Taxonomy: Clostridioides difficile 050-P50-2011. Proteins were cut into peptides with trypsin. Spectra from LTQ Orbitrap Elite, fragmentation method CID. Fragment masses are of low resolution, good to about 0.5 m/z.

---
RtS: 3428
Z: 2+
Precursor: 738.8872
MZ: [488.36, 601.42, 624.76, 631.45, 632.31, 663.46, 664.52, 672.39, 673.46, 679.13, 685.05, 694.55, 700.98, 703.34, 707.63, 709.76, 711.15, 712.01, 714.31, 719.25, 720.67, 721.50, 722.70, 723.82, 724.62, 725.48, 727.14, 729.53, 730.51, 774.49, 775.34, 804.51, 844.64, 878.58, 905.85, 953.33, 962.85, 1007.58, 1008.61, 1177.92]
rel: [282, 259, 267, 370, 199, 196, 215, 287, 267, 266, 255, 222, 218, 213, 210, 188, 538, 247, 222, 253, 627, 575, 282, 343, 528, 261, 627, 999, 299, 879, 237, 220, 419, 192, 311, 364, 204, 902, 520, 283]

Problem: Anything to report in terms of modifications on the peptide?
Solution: No, none to report.

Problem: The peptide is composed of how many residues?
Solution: Peptide length = 13 residues.

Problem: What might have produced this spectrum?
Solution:
1. VEAGIYNEILNNK (0.99)

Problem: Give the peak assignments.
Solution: y4+ (488.36), y5+ +I (601.42), y7+ +NE (844.64), y8+ +Y (1007.58), y8+ iso1 (1008.61)